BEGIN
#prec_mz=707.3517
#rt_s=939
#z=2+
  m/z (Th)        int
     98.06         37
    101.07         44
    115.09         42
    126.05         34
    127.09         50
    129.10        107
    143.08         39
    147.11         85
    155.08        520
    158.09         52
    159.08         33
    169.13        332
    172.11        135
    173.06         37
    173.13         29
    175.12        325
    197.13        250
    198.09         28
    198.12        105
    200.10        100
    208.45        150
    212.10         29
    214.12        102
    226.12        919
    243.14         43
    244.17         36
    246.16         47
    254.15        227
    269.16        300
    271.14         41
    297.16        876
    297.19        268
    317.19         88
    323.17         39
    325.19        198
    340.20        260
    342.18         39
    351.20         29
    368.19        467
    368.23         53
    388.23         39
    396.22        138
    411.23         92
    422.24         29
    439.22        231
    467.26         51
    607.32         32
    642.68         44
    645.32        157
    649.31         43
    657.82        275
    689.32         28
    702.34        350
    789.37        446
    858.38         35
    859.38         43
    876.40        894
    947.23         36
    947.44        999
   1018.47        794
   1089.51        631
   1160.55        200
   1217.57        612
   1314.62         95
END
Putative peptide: VPGAAAASSGPC(cam)AAAR
Probability: 99%
Molecular formula: C57H96N20O20S
Intensity explained: 84%
Backbone bonds with an ion: 14 of 15
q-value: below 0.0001
From protein: Phosphatidylinositol-3,4,5-trisphosphate dependent Rac exchange factor 1 (PREX1, A0ABI7ZDR8)
Residues: 24-39
Precursor neutral mass: 1412.689 Da
Assigned peaks:
mz,ion
115.09,int AA-28
127.09,int PG-28
143.08,int AA
155.08,int PG
158.09,y1-17
159.08,int AS
169.13,a2
175.12,y1
197.13,b2
200.10,int GAA
214.12,int AAA
226.12,int PGA
246.16,y2
254.15,b3
271.14,int GAAA
297.16,int PGAA
297.19,a4
317.19,y3
325.19,b4
368.19,int PGAAA
368.23,a5
388.23,y4
396.22,b5
467.26,b6
607.32,b8-18
645.32,y6
649.31,y15-17^2+
657.82,y15^2+
702.34,y7
789.37,y8
858.38,y9-18
859.38,y9-17
876.40,y9
947.44,y10
1018.47,y11
1089.51,y12
1160.55,y13
1217.57,y14
1314.62,y15

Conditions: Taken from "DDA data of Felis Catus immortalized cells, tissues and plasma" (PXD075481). The sample derives from Felis catus. Experimental condition: material: brain tissue; health: healthy. Digestion: trypsin. MS instrument: Q Exactive HF | fragmentation: HCD.